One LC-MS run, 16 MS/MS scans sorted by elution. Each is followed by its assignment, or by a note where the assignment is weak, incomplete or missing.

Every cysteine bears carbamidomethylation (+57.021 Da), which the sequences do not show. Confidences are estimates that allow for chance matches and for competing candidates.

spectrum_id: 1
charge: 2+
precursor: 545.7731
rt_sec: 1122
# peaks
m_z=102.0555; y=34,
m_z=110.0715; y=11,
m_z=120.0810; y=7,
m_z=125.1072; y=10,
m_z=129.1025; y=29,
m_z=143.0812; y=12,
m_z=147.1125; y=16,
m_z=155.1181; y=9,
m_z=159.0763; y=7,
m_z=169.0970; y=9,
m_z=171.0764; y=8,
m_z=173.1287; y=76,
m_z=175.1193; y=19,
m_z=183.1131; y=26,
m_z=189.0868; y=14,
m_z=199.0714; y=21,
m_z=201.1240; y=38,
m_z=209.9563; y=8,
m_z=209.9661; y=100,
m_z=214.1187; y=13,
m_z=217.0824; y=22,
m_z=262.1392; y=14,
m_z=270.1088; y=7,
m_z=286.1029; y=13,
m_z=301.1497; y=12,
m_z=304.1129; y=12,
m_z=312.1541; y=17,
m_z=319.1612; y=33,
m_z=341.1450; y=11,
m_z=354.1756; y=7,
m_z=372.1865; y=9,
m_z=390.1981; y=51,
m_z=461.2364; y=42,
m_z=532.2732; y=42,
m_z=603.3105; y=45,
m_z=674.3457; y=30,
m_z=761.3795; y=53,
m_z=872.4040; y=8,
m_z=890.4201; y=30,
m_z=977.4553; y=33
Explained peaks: 102.06 imm(E) | 129.10 y1-H2O+ | 143.08 internal AA | 147.11 y1+ | 159.08 internal SA | 173.13 a2+ | 183.11 b2-H2O+ | 189.09 internal SE-CO | 199.07 internal SE-H2O | 201.12 b2+ | 214.12 internal AAA | 217.08 internal SE | 262.14 y2+ | 286.10 internal SES-H2O | 301.15 y3-H2O+ | 304.11 internal SES | 312.15 b3-H2O+ | 319.16 y3+ | 372.19 y4-H2O+ | 390.20 y4+ | 461.24 y5+ | 532.27 y6+ | 603.31 y7+ | 674.35 y8+ | 761.38 y9+ | 872.40 y10-H2O+ | 890.42 y10+ | 977.46 y11+
Putative peptide: LSESAAAAAGDK 99%

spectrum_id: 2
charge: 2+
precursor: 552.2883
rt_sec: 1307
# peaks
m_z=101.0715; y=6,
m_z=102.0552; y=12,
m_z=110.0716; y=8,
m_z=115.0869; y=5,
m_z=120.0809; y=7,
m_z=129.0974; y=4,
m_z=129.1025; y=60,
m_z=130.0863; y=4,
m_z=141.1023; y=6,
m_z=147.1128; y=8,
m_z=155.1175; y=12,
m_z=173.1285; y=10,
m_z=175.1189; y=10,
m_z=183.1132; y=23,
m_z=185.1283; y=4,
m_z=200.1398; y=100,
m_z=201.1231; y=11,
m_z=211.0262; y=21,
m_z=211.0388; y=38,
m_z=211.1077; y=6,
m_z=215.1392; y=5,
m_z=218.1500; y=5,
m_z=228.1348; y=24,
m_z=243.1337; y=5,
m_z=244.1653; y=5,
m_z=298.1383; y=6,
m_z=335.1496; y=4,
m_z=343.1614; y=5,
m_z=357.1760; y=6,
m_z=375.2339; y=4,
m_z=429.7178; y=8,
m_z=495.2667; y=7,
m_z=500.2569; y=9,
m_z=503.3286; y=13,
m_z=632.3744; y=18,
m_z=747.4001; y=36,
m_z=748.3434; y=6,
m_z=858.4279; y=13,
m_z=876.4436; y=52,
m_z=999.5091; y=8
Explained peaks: 102.06 imm(E) | 129.10 y1-H2O+ | 130.09 y1-NH3+ | 147.11 y1+ | 200.14 a2+ | 211.11 b2-NH3+ | 215.14 internal LE-CO | 228.13 b2+ | 243.13 internal LE | 357.18 b3+ | 429.72 y7-H2O++ | 495.27 y8++ | 503.33 y4+ | 632.37 y5+ | 747.40 y6+ | 858.43 y7-H2O+ | 876.44 y7+
Putative peptide: NLEDESRLK 99%

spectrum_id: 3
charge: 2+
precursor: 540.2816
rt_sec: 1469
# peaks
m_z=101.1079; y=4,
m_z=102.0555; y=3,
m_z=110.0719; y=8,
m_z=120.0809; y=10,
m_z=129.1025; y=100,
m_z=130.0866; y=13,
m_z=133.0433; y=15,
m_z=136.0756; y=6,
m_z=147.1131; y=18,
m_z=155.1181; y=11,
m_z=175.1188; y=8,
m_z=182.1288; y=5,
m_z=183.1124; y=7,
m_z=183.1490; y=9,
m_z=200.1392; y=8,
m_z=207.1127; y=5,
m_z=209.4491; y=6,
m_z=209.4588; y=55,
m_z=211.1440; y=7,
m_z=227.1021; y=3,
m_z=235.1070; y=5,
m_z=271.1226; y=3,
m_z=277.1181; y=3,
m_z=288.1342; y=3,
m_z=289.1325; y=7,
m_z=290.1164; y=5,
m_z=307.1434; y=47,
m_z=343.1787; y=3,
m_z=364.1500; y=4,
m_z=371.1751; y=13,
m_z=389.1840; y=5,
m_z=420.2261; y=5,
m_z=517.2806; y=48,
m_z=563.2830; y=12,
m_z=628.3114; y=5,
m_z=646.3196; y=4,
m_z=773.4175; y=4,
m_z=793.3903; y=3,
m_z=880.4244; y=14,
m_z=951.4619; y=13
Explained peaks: 101.11 a1+ | 102.06 imm(E) | 120.08 imm(F) | 129.10 y1-H2O+ | 130.09 y1-NH3+ | 133.04 imm(C(cam)) | 147.11 y1+ | 182.13 b2-H2O+ | 183.11 b2-NH3+ | 183.15 internal PL-CO | 200.14 b2+ | 207.11 internal SF-CO | 211.14 internal PL | 227.10 internal EP | 235.11 internal SF | 277.12 internal FE | 289.13 y2-H2O+ | 290.12 y2-NH3+ | 307.14 y2+ | 364.15 internal SFE | 371.18 internal PLC | 420.23 y3+ | 517.28 y4+ | 563.28 b5+ | 628.31 y5-H2O+ | 646.32 y5+ | 773.42 b7+ | 793.39 y6+ | 880.42 y7+ | 951.46 y8+
Putative peptide: KASFEPLCK 99%

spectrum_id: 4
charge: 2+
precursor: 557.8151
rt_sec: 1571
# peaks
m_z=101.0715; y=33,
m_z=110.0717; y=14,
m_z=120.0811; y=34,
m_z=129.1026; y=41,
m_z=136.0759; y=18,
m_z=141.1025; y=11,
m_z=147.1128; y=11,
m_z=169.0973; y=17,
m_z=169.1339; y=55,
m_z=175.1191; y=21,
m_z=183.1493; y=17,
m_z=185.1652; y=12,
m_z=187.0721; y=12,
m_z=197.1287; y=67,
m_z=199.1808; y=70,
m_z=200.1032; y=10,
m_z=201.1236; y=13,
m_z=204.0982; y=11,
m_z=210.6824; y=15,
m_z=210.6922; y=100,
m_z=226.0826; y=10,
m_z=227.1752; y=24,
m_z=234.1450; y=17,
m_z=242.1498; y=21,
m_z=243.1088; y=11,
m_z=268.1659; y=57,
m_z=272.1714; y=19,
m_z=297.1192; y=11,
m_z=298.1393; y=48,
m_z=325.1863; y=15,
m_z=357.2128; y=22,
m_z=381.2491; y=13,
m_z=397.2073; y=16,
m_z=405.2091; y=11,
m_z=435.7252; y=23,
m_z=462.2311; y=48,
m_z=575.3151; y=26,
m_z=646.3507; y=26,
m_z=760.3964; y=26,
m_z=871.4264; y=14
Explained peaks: 101.07 imm(Q) | 129.10 y1-H2O+ | 147.11 y1+ | 199.18 a2+ | 227.18 b2+ | 234.15 y2+ | 242.15 internal ALG | 405.21 y4+ | 435.73 y9-H2O++ | 462.23 y5+ | 575.32 y6+ | 646.35 y7+ | 760.40 y8+ | 871.43 y9-NH3+
Putative peptide: LLQNALGGNSK 99%

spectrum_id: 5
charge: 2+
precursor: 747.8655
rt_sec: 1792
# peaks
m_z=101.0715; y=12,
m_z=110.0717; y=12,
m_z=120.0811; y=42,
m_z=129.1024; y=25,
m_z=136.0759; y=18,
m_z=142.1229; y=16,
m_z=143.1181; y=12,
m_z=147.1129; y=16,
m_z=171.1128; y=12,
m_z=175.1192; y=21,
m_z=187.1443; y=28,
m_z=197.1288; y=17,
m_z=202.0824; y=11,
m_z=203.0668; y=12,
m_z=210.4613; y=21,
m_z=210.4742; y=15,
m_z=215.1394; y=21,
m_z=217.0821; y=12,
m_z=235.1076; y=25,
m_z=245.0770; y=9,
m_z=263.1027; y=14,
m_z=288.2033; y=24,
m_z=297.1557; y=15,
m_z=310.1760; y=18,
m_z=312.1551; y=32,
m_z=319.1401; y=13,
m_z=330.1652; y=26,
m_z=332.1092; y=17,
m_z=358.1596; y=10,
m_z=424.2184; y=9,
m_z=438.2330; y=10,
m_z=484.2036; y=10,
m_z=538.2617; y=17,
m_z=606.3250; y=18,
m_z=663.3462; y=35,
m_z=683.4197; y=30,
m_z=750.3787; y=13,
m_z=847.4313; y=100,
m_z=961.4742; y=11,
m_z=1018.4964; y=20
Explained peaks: 101.07 imm(Q) | 120.08 imm(F) | 129.10 y1-H2O+ | 136.08 imm(Y) | 147.11 y1+ | 187.14 a2+ | 197.13 b2-H2O+ | 215.14 b2+ | 217.08 internal TD | 235.11 internal DF-CO | 263.10 internal DF | 297.16 internal PAQ | 310.18 y2+ | 312.16 b3-H2O+ | 319.14 internal FGN | 330.17 b3+ | 424.22 y8++ | 438.23 y3+ | 538.26 internal PSGPAQ | 606.33 y5+ | 663.35 y6+ | 750.38 y7+ | 847.43 y8+ | 961.47 y9+ | 1018.50 y10+
Putative peptide: LTDFGNPSGPAQYK 99%

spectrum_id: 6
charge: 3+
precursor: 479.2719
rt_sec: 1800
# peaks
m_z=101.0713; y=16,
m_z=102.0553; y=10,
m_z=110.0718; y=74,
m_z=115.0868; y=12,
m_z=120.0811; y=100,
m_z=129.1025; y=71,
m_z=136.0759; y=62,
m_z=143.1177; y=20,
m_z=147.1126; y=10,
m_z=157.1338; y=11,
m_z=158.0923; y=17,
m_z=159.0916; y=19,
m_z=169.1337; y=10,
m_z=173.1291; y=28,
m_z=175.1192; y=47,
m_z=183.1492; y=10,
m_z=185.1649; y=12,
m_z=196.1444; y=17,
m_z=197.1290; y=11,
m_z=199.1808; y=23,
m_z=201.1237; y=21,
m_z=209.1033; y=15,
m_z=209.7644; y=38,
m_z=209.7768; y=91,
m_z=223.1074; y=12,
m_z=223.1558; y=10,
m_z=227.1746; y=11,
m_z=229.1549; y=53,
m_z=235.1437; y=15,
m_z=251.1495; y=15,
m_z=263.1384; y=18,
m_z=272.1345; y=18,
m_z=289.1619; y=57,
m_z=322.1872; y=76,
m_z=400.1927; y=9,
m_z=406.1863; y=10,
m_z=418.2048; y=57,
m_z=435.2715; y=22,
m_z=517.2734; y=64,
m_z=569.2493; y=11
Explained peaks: 102.06 imm(E) | 110.07 imm(H) | 157.13 a2+ | 158.09 y1-NH3+ | 175.12 y1+ | 272.13 y2-NH3+ | 289.16 y2+ | 322.19 b3+ | 400.19 y3-H2O+ | 418.20 y3+ | 435.27 b4+ | 517.27 y4+
Putative peptide: LAHIINSGLVENR 99%

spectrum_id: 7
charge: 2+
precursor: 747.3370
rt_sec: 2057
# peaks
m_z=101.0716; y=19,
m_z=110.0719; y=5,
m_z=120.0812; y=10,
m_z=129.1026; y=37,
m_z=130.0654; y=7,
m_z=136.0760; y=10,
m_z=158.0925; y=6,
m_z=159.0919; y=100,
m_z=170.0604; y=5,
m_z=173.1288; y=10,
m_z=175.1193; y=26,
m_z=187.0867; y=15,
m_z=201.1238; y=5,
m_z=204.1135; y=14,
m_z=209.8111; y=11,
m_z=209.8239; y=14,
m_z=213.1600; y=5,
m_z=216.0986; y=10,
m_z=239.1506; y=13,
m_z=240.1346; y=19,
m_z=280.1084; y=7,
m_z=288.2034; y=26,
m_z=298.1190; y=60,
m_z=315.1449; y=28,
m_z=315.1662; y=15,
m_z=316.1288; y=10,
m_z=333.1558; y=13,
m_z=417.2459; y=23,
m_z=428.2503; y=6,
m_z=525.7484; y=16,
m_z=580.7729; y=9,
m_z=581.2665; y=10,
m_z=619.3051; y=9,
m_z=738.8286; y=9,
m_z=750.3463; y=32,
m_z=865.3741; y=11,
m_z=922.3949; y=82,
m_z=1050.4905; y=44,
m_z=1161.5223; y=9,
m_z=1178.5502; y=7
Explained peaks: 101.07 imm(Q) | 158.09 y1-NH3+ | 159.09 imm(W) | 175.12 y1+ | 288.20 y2+ | 298.12 b2-H2O+ | 315.14 internal WQ | 316.13 b2+ | 417.25 y3+ | 525.75 y9++ | 580.77 y10-H2O++ | 581.27 y10-NH3++ | 619.31 y5+ | 738.83 prec-NH3++ | 750.35 y6+ | 865.37 y7+ | 922.39 y8+ | 1050.49 y9+ | 1161.52 y10-NH3+ | 1178.55 y10+
Putative peptide: [Acetyl]-SWQKGDMSDELR 99%

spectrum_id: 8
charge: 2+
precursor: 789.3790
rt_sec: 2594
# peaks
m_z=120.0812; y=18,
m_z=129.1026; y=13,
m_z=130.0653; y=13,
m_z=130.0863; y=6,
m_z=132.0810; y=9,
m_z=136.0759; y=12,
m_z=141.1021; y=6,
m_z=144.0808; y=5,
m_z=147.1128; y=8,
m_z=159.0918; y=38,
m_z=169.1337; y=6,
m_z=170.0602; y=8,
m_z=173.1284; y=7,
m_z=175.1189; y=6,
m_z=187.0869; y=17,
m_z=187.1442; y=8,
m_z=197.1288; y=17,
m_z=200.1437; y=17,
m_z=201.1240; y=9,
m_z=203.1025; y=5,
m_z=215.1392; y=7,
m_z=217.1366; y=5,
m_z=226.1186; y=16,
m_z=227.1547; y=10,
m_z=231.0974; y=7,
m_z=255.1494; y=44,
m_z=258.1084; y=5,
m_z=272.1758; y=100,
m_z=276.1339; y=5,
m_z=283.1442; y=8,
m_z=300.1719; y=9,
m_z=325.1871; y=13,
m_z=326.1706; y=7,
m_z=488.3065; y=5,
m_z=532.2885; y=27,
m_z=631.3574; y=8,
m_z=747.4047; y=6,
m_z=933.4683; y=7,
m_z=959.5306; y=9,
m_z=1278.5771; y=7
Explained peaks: 129.10 y1-H2O+ | 130.09 y1-NH3+ | 147.11 y1+ | 159.09 imm(W) | 272.18 a2+ | 300.17 b2+ | 488.31 y4+ | 747.40 y6+ | 933.47 y8+ | 1278.58 y11+
Putative peptide: WITEDGEMQELVK 90%

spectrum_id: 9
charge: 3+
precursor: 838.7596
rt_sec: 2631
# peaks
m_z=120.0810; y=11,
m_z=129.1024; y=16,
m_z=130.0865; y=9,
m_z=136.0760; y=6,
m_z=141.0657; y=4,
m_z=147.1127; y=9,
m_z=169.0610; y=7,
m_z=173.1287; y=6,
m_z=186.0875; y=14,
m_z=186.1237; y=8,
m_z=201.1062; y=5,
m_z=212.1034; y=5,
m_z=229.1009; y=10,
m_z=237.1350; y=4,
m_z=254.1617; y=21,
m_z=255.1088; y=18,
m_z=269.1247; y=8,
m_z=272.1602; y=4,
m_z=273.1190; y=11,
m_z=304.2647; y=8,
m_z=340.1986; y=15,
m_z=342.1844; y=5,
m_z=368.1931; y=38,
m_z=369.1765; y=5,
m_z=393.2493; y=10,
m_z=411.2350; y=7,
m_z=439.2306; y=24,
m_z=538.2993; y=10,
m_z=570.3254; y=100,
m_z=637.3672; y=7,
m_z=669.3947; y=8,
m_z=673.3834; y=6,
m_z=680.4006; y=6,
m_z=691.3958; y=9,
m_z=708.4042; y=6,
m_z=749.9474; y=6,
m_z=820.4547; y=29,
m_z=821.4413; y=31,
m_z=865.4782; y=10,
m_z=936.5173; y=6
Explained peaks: 120.08 imm(F) | 129.10 y1-H2O+ | 130.09 y1-NH3+ | 136.08 imm(Y) | 147.11 y1+ | 169.06 b2-NH3+ | 186.09 b2+ | 255.11 b3-H2O+ | 272.16 internal SLA | 273.12 b3+ | 368.19 b4-H2O+ | 369.18 b4-NH3+ | 393.25 y3+ | 439.23 b5-H2O+ | 680.40 y6+ | 865.48 y8+ | 936.52 y9+
Putative peptide: ANSLAALGKYEGGMGSAAGQSSLFVK 90%

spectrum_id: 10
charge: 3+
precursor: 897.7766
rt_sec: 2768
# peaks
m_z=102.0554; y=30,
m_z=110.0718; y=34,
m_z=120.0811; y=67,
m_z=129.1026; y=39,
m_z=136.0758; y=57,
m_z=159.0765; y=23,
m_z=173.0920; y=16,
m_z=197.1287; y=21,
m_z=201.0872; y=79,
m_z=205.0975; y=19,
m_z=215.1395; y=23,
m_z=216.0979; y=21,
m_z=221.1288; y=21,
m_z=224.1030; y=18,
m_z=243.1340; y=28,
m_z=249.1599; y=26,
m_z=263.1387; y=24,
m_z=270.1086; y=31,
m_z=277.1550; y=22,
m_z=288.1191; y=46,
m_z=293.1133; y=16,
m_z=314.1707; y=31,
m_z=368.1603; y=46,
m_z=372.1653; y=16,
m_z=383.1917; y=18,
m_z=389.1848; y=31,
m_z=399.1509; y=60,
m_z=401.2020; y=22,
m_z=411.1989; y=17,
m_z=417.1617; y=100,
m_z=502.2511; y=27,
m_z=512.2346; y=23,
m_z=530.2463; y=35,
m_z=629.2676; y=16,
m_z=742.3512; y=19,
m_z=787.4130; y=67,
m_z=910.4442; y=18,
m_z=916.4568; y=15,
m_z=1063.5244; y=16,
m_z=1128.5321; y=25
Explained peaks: 102.06 imm(E) | 110.07 imm(H) | 120.08 imm(F) | 129.10 y1-H2O+ | 136.08 imm(Y) | 314.17 internal AEI | 372.17 b3+ | 411.20 internal PANQ | 629.27 b5+ | 742.35 b6+ | 787.41 y7+ | 910.44 b8-H2O+ | 916.46 y8+ | 1063.52 y9+ | 1128.53 b10+
Putative peptide: AYHEQLSVAEITNATFEPANQMVK 90%

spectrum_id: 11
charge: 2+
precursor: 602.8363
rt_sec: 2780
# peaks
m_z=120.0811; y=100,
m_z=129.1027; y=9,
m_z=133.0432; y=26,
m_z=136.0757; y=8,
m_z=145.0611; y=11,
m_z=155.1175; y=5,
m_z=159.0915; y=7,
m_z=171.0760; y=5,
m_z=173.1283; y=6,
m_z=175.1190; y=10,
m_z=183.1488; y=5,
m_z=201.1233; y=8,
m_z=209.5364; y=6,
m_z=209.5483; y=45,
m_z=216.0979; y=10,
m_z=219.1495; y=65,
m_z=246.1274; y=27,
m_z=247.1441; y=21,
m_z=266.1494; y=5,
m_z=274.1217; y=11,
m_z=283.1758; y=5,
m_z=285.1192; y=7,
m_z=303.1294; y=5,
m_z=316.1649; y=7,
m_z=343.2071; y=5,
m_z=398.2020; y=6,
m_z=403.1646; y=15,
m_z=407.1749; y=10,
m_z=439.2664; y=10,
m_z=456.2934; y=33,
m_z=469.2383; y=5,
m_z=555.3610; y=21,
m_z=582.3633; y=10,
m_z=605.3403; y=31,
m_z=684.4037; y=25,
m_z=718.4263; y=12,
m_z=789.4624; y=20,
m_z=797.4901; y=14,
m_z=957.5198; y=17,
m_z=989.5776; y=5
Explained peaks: 120.08 imm(F) | 145.06 b2+ | 175.12 y1+ | 216.10 b3+ | 285.12 b4-H2O+ | 303.13 b4+ | 398.20 b5-H2O+ | 469.24 b6-H2O+ | 605.34 y5+ | 718.43 y6+ | 789.46 y7+ | 989.58 y9+
Putative peptide: SGASLALPSVFR 99%

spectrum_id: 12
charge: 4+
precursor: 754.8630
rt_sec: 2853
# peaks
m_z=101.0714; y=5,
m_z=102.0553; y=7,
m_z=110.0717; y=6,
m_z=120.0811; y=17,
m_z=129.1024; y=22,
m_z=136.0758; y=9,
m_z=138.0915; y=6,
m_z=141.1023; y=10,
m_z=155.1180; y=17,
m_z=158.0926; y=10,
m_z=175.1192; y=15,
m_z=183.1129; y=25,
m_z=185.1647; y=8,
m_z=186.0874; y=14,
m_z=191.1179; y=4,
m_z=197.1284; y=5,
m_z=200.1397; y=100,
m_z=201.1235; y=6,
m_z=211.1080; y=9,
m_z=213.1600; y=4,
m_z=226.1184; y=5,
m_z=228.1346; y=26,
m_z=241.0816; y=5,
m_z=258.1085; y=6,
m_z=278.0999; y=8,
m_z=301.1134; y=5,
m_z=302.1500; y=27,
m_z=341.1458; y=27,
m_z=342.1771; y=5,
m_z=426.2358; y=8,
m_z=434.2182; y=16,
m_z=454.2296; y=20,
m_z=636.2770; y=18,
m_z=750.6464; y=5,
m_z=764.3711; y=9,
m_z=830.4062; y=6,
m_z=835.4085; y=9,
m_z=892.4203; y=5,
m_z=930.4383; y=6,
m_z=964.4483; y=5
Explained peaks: 101.07 imm(Q) | 102.06 imm(E) | 158.09 y1-NH3+ | 175.12 y1+ | 186.09 internal NA | 200.14 a2+ | 211.11 b2-NH3+ | 228.13 b2+ | 258.11 internal EQ | 301.11 internal NAD | 342.18 b3+ | 434.22 y3+ | 636.28 y5+ | 764.37 y6+ | 830.41 y20+++ | 835.41 y7+ | 892.42 y22+++ | 930.44 y23+++ | 964.45 y8+
Putative peptide: NLNADLEQLREQLEEEQEAKSDMQR 90%

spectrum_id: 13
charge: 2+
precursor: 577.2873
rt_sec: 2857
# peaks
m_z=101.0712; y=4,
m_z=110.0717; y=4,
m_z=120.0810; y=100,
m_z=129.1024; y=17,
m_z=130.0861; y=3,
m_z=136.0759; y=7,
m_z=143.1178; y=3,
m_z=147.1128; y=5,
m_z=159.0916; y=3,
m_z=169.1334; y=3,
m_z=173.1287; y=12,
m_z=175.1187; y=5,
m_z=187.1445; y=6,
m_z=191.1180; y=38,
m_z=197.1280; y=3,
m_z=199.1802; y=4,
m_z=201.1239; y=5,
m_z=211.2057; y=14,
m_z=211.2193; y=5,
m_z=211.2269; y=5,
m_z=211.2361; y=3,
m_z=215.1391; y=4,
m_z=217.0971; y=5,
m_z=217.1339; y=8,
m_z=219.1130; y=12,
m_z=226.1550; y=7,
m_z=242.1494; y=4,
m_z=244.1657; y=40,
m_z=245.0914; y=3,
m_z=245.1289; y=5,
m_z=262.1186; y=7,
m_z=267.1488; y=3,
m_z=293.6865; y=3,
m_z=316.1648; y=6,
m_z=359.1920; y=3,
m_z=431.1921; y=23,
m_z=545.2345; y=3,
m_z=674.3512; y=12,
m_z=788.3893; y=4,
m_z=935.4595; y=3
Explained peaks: 120.08 imm(F) | 129.10 y1-H2O+ | 130.09 y1-NH3+ | 147.11 y1+ | 191.12 a2+ | 217.13 internal PF-CO | 219.11 b2+ | 226.16 y2-H2O+ | 244.17 y2+ | 245.13 internal PF | 262.12 internal FN | 316.16 internal PFA | 359.19 y3+ | 431.19 internal PFAD | 674.35 y6+ | 788.39 y7+ | 935.46 y8+
Putative peptide: AFFNPFADPK 99%

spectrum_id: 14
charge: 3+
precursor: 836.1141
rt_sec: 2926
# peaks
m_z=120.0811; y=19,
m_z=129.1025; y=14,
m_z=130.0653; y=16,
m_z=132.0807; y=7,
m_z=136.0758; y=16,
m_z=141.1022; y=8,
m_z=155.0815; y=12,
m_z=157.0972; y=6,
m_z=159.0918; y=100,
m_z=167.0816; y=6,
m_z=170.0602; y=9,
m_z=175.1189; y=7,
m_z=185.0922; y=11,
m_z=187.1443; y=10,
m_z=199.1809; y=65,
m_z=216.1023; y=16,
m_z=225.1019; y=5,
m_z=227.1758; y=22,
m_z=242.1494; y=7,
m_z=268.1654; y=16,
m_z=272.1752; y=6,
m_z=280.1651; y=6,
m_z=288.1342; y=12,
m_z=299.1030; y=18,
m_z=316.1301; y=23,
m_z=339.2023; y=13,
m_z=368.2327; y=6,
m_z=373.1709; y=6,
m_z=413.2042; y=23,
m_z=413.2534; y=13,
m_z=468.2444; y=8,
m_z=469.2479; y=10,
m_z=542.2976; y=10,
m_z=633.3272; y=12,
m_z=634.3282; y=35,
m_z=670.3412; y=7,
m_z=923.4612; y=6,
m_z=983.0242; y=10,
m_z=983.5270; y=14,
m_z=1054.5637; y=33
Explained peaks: 155.08 internal PG | 157.10 internal PS-CO | 159.09 imm(W) | 167.08 internal PS-H2O | 185.09 internal PS | 199.18 a2+ | 227.18 b2+ | 242.15 internal LQ | 288.13 internal WE-CO | 316.13 internal WE | 339.20 internal LQP | 373.17 internal LDSG | 413.20 internal PSLD | 413.25 b3+ | 542.30 b4+ | 670.34 y7-NH3+ | 983.02 y20++ | 983.53 y20++ 13C | 1054.56 y11+
Putative peptide: IIWEPSLDSGLLQPGGREPSGGKL 60%; alternatively something else 40%

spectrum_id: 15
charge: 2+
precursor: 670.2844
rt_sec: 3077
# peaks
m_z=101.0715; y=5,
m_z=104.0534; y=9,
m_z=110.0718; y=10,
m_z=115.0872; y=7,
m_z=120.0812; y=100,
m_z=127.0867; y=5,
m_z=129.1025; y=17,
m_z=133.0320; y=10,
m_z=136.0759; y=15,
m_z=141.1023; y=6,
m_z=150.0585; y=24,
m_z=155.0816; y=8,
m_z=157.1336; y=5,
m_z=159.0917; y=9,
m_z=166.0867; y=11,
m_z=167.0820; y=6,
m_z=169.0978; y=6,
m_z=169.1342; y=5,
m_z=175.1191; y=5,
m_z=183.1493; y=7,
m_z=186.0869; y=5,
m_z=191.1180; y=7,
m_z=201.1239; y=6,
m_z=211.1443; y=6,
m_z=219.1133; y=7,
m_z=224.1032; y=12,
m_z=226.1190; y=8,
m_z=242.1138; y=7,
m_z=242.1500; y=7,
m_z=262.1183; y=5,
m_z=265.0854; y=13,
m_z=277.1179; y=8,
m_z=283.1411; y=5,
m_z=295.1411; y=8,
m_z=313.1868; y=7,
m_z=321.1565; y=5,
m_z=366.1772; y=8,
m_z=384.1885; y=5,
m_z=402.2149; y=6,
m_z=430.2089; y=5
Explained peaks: 104.05 imm(M) | 120.08 imm(F) | 127.09 a2+ | 141.10 internal AP-CO | 150.06 y1+ | 155.08 b2+ | 169.10 internal AP | 186.09 internal AGG | 224.10 b3-H2O+ | 226.12 internal PAG | 242.11 b3+ | 262.12 internal GGF | 265.09 y2+ | 283.14 internal PAGG | 295.14 b4-H2O+ | 366.18 b5-H2O+ | 384.19 b5+ | 430.21 internal PAGGF
Putative peptide: GPSAAPAGGFFDDM 90%

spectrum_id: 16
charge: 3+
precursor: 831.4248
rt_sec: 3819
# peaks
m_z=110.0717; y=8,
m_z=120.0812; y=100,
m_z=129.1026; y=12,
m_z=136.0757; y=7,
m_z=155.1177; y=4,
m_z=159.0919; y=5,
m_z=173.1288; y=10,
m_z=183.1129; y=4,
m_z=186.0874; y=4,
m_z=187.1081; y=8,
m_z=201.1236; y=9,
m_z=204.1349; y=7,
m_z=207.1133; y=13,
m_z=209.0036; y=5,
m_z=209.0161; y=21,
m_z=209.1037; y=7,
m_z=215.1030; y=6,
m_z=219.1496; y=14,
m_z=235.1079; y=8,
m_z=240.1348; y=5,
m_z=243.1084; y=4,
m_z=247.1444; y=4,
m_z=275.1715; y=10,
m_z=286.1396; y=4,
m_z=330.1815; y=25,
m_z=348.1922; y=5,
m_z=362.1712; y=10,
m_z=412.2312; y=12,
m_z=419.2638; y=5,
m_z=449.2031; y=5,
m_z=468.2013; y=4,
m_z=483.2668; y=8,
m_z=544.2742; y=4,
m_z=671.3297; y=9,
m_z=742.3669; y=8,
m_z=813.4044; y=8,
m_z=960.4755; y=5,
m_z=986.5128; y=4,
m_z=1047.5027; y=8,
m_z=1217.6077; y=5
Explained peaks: 110.07 imm(H) | 120.08 imm(F) | 129.10 y1-H2O+ | 173.13 a2+ | 183.11 b2-H2O+ | 186.09 internal GQ | 187.11 y2-NH3+ | 201.12 b2+ | 204.13 y2+ | 207.11 internal SF-CO | 209.10 internal AH | 215.10 internal VD | 219.15 internal FV-CO | 235.11 internal SF | 243.11 internal GQG | 247.14 internal FV | 275.17 y3+ | 286.14 internal DVA | 330.18 b3-H2O+ | 348.19 b3+ | 362.17 internal FVD | 412.23 y4+ | 449.20 internal SFVD | 483.27 y5+ | 544.27 b5-H2O+ | 671.33 y7+ | 742.37 y8+ | 813.40 y9+ | 960.48 y10+ | 1047.50 y11+ | 1217.61 y13+
Putative peptide: LSFVDVATGSLGQGLSFAAGMAHAGK 90%

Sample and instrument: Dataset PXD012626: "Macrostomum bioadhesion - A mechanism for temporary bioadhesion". This sample is of Macrostomum lignano origin. Experimental condition: strain: DV1. Digested with trypsin. Acquisition: HCD on Q Exactive.